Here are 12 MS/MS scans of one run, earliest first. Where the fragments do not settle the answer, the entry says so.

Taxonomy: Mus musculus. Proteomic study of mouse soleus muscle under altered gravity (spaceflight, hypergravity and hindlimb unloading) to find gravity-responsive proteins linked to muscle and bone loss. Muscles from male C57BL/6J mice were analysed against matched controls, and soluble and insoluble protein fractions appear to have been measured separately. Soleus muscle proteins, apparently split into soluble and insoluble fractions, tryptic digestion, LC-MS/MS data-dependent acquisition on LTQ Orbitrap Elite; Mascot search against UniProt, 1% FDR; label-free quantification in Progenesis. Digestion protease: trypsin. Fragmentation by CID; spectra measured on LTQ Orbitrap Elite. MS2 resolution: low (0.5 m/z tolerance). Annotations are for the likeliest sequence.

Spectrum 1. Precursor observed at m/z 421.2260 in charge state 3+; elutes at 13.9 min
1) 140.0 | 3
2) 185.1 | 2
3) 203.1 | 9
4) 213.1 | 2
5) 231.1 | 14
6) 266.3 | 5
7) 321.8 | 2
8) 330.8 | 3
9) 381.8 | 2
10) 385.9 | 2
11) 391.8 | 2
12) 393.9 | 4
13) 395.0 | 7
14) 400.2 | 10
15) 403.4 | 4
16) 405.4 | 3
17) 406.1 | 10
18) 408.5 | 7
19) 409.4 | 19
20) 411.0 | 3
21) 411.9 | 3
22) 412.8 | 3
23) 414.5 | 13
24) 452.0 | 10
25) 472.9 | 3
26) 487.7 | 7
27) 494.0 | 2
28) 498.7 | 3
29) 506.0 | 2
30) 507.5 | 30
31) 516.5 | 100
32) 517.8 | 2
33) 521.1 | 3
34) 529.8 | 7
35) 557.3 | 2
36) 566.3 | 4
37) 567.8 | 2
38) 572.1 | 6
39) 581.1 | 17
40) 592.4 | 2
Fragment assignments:
| m/z | ion |
|---|---|
| 330.8 | y5²⁺ |
| 452.0 | y7²⁺ |
| 516.5 | y8²⁺ |
| 581.1 | y9²⁺ |
| 231.1 | b2 |
| 507.5 | y8-H2O²⁺ |
| 203.1 | a2 |
Peptide candidates:
  TEELEEAK(+57.02)KK [30%]
  TEELEEAKK(+57.02)K [20%]
  TEELEE(+57.02)AKKK [15%]
  TEELEEAKKK(+57.02) [5%]
  something else [30%]

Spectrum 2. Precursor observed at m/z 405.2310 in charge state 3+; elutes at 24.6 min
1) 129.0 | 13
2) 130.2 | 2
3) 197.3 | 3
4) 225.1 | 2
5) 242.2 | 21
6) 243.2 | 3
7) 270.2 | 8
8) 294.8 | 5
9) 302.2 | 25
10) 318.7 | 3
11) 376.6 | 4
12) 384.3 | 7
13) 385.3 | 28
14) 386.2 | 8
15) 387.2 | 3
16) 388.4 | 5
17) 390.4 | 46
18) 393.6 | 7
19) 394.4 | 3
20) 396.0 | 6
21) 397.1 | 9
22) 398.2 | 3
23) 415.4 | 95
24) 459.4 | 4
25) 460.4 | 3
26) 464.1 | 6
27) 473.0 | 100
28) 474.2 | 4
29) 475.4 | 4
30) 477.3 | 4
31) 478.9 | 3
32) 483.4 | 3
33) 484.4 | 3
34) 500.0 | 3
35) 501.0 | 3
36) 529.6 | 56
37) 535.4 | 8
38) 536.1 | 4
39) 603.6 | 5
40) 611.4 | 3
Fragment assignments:
| m/z | ion |
|---|---|
| 302.2 | y6²⁺ |
| 415.4 | y8²⁺ |
| 473.0 | y9²⁺ |
| 529.6 | y10²⁺ |
| 270.2 | b2 |
| 385.3 | b3 |
| 611.4 | b5 |
| 129.0 | a1 or y1-H2O |
| 242.2 | a2 or y2-H2O |
| 386.2 | b3 M+1 |
Peptide candidates:
  (+57.02)-VLDPEGKGTIK [70%]
  something else [30%]

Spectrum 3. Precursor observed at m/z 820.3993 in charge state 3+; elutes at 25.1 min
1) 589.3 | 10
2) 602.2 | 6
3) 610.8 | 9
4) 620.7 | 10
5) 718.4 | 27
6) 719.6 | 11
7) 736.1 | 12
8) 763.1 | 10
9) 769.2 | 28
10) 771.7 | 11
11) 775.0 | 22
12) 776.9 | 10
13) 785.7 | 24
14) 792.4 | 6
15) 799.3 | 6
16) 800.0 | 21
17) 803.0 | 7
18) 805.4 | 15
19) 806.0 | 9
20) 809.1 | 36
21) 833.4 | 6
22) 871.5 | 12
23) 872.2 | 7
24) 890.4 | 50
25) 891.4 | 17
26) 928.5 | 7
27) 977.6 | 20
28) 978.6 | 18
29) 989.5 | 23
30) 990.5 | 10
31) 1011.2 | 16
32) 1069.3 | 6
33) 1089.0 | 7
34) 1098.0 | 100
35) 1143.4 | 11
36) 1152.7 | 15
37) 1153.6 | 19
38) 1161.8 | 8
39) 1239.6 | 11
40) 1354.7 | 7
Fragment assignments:
| m/z | ion |
|---|---|
| 890.4 | y7 |
| 989.5 | y8 |
| 763.1 | y20³⁺ |
| 736.1 | b13²⁺ |
| 785.7 | b14²⁺ |
| 792.4 | a7 |
| 990.5 | y8 M+1 |
Peptide candidates:
  (+43.01)-EDTGFVKAMEFGDVLRSVC(+57.02)QK [20%]
  EDTGFVK(+43.01)AMEFGDVLRSVC(+57.02)QK [5%]
  something else [75%]

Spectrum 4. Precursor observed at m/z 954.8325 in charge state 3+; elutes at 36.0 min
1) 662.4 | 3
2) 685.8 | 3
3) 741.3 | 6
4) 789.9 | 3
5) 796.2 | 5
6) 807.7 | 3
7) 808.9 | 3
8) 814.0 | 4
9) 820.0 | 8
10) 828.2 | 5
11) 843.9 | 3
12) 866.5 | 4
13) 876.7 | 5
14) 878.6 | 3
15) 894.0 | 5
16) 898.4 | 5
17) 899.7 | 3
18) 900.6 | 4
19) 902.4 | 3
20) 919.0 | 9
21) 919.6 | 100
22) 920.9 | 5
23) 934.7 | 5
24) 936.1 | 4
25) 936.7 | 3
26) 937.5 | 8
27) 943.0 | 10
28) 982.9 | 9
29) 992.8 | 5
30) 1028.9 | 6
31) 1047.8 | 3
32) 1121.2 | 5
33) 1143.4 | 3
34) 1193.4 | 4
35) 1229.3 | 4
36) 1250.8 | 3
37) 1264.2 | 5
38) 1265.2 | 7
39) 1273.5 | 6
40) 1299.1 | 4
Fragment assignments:
| m/z | ion |
|---|---|
| 982.9 | y19²⁺ |
| 898.4 | b7 |
| 936.1 | b16²⁺ |
| 1264.2 | b23²⁺ |
Peptide candidates:
  LQRLEEEHRAALAHSEIATTQAASTK as its M+1 isotope [45%]
  LQRLEEEHR(+0.98)AALAHSEIATTQAASTK [10%]
  something else [45%]

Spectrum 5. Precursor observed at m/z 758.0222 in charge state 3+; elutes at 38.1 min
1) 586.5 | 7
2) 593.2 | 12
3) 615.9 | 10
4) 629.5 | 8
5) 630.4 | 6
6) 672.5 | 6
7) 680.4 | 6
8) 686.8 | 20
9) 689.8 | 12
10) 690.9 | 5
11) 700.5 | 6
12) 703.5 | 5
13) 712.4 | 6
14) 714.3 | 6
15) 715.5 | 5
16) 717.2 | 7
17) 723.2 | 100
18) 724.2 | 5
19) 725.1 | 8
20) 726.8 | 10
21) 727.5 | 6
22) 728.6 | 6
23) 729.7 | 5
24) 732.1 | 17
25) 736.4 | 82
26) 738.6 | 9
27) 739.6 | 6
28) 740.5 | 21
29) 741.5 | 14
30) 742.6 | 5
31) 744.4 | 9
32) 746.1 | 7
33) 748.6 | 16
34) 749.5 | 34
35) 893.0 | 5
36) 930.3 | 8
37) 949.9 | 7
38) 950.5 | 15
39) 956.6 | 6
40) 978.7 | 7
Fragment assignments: no ion series assigned
Peptide candidates: not identified

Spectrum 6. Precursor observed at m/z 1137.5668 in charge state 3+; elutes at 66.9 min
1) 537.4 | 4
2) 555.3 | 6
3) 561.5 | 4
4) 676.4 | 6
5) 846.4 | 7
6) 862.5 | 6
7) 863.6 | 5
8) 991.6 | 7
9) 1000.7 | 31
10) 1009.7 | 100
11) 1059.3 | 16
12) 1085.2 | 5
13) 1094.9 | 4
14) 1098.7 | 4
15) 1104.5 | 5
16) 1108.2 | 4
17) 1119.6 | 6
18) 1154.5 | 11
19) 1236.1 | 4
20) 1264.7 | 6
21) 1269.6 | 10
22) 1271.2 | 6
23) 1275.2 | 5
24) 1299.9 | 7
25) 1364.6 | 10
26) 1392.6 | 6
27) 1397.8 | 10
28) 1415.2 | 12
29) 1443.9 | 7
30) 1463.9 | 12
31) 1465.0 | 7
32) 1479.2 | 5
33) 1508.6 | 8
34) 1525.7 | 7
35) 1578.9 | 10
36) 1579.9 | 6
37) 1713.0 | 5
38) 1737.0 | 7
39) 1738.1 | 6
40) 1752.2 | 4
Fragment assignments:
| m/z | ion |
|---|---|
| 862.5 | y8 |
| 1154.5 | y10 |
| 1269.6 | y11 |
| 1525.7 | y13 |
| 1236.1 | y21²⁺ |
| 1271.2 | y22²⁺ |
| 1364.6 | y23²⁺ |
| 1415.2 | y24²⁺ |
| 1479.2 | y25²⁺ |
| 1094.9 | y28³⁺ |
| 1104.5 | b9 |
| 1275.2 | b21²⁺ |
| 1508.6 | y13-NH3 |
| 555.3 | a5 |
| 1397.8 | b24²⁺ or y12 |
Peptide candidates:
  (+57.02)-ASTHETWAYGKEQILLQKDYESASLTEVR [25%]
  ASTH(+57.02)ETWAYGKEQILLQKDYESASLTEVR [10%]
  something else [65%]

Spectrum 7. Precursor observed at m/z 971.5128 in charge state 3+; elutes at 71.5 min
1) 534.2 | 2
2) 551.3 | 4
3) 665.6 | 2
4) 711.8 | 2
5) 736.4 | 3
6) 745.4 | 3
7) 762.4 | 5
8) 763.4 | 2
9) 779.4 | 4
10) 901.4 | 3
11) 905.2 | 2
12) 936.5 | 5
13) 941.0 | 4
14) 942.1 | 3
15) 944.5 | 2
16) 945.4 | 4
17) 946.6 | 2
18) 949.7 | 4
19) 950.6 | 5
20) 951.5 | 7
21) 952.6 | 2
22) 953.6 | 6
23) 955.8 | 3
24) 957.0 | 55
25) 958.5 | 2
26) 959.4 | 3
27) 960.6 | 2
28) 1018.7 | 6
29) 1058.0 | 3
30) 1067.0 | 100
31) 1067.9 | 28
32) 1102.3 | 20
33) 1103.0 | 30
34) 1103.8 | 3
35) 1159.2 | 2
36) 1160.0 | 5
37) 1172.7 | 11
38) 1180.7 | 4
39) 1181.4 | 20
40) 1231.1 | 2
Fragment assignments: no ion series assigned
Peptide candidates: no reliable match

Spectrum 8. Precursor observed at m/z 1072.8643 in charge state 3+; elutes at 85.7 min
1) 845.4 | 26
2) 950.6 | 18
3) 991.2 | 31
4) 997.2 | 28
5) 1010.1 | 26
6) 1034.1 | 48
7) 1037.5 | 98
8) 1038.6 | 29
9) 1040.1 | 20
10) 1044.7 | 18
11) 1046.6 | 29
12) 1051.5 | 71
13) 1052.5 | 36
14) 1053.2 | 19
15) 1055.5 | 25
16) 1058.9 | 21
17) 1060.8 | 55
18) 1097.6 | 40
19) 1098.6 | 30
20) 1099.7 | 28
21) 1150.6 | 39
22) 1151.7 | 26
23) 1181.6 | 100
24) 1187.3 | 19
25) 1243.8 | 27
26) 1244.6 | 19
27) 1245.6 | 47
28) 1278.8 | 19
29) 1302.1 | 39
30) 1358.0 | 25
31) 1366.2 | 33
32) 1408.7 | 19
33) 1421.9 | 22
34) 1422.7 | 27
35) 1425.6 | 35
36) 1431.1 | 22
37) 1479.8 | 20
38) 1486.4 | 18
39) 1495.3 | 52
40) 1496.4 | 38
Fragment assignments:
| m/z | ion |
|---|---|
| 950.6 | y7 |
| 1037.5 | y8 |
| 1150.6 | y9 |
| 1278.8 | y10 |
| 1181.6 | y19²⁺ |
| 1245.6 | y20²⁺ |
| 1302.1 | y21²⁺ |
| 1431.1 | y23²⁺ |
| 1495.3 | y24²⁺ |
| 997.2 | y24³⁺ |
| 1040.1 | y25³⁺ |
| 1034.1 | b17²⁺ |
| 1421.9 | y23-H2O²⁺ |
| 1486.4 | y24-H2O²⁺ |
| 1038.6 | y8 M+1 |
| 1151.7 | y9 M+1 |
Peptide candidates:
  VQEQELKYEFEQ(+0.98)GLSEKLSEQELEFR [55%]
  VQEQELKYEFEQGLSEKLSEQELEFR as its M+1 isotope [20%]
  VQEQ(+0.98)ELKYEFEQGLSEKLSEQELEFR [5%]
  something else [20%]

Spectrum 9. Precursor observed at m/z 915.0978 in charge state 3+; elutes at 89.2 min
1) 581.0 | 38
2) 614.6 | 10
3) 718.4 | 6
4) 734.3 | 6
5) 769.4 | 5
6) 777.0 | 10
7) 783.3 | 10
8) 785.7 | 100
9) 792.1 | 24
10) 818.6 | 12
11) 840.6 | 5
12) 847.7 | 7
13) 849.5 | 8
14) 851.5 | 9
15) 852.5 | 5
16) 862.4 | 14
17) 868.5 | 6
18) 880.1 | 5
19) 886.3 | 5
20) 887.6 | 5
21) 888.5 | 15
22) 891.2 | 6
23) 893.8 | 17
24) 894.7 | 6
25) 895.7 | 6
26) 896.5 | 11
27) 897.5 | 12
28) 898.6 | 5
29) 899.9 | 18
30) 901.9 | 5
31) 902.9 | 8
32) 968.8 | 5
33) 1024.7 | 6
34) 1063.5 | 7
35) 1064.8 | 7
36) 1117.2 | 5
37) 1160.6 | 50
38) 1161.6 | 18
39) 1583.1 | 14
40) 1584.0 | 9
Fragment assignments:
| m/z | ion |
|---|---|
| 851.5 | y8 |
| 1063.5 | y10 |
| 1160.6 | y11 |
| 581.0 | y11²⁺ |
| 818.6 | y15²⁺ |
| 862.4 | b7 |
| 718.4 | b12²⁺ |
| 792.1 | b13²⁺ |
| 840.6 | b14²⁺ |
| 1024.7 | b18²⁺ |
| 1117.2 | y20-H2O²⁺ |
| 880.1 | b15-H2O²⁺ |
| 783.3 | b13-NH3²⁺ or b13-H2O²⁺ |
| 852.5 | y8 M+1 |
| 1161.6 | y11 M+1 |
Peptide candidates:
  FSQEEIKNMWAAFPPDVGGNVDYK as its M+1 isotope [65%]
  FSQEEIKN(+0.98)MWAAFPPDVGGNVDYK [15%]
  FSQEEIKNMWAAFPPDVGGN(+0.98)VDYK [5%]
  something else [15%]

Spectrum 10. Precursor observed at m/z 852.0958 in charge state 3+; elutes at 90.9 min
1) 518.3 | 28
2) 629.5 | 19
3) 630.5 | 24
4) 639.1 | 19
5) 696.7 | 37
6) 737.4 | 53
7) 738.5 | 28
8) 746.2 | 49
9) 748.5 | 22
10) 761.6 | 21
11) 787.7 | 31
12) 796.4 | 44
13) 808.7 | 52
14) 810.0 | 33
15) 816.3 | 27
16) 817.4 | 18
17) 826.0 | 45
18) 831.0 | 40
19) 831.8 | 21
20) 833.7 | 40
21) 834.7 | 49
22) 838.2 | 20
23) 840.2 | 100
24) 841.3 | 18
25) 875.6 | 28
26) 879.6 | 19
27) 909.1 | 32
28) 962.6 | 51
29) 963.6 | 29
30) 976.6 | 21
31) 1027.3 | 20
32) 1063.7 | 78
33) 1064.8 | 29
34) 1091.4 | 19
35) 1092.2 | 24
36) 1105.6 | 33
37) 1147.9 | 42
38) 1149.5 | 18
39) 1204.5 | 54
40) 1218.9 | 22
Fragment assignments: no ion series assigned
Peptide candidates: none found

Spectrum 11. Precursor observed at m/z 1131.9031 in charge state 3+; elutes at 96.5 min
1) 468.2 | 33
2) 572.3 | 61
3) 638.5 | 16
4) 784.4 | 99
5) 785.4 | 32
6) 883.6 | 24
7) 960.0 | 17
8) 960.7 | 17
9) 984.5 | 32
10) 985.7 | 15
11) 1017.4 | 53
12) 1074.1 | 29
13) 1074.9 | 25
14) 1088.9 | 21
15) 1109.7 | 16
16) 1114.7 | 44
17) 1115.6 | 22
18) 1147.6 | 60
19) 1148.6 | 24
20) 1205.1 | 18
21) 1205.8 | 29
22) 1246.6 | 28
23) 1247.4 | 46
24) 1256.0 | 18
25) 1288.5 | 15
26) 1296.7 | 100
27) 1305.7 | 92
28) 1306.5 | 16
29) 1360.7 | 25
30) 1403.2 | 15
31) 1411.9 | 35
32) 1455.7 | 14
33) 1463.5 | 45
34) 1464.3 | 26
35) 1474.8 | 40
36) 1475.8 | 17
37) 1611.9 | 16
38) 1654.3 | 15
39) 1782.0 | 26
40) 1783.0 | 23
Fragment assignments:
| m/z | ion |
|---|---|
| 572.3 | y4 |
| 784.4 | y6 |
| 883.6 | y7 |
| 984.5 | y8 |
| 1147.6 | y9 |
| 1246.6 | y10 |
| 1360.7 | y11 |
| 1474.8 | y12 |
| 1611.9 | y13 |
| 1463.5 | y25²⁺ |
| 468.2 | b4 |
| 638.5 | b6 |
| 1782.0 | b16 |
| 960.0 | b17²⁺ |
| 1017.4 | b18²⁺ |
| 1074.1 | b19²⁺ |
| 1205.1 | b21²⁺ |
| 1256.0 | b22²⁺ |
| 1114.7 | b20-H2O²⁺ |
| 785.4 | y6 M+1 |
| 1148.6 | y9 M+1 |
| 1475.8 | y12 M+1 |
| 1783.0 | b16 M+1 |
Peptide candidates:
  RVPDGLPSALEQLYLEHNNVYTVPDSYFR as its M+1 isotope [60%]
  RVPDGLPSALEQ(+0.98)LYLEHNNVYTVPDSYFR [15%]
  RVPDGLPSALEQLYLEHN(+0.98)NVYTVPDSYFR [10%]
  something else [15%]
Taxon: Mus musculus

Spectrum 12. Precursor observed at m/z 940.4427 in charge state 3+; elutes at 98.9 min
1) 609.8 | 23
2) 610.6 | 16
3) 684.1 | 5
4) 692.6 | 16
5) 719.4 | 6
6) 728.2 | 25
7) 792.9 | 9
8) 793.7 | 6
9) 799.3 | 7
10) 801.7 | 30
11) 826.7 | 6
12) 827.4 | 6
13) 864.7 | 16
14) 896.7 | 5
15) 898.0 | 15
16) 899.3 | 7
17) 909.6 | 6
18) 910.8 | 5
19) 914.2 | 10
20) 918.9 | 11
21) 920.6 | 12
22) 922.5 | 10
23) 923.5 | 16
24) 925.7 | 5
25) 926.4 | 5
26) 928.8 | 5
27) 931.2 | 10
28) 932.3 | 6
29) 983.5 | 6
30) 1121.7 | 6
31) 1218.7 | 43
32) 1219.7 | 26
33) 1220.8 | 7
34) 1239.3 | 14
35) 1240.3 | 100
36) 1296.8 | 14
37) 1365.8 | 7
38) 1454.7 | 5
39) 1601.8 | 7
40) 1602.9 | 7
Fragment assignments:
| m/z | ion |
|---|---|
| 909.6 | y8 |
| 1121.7 | y10 |
| 1218.7 | y11 |
| 609.8 | y11²⁺ |
| 1365.8 | y12 |
| 692.6 | b11²⁺ |
| 1454.7 | b12 |
| 728.2 | b12²⁺ |
| 1601.8 | b13 |
| 801.7 | b13²⁺ |
| 1219.7 | y11 M+1 |
| 1602.9 | b13 M+1 |
Peptide candidates:
  (+57.02)-FSKEEIDQMFAAFPPDVTGNLDYK [10%]
  FSK(+57.02)EEIDQMFAAFPPDVTGNLDYK [10%]
  FSKEEIDQM(+57.02)FAAFPPDVTGNLDYK [5%]
  something else [75%]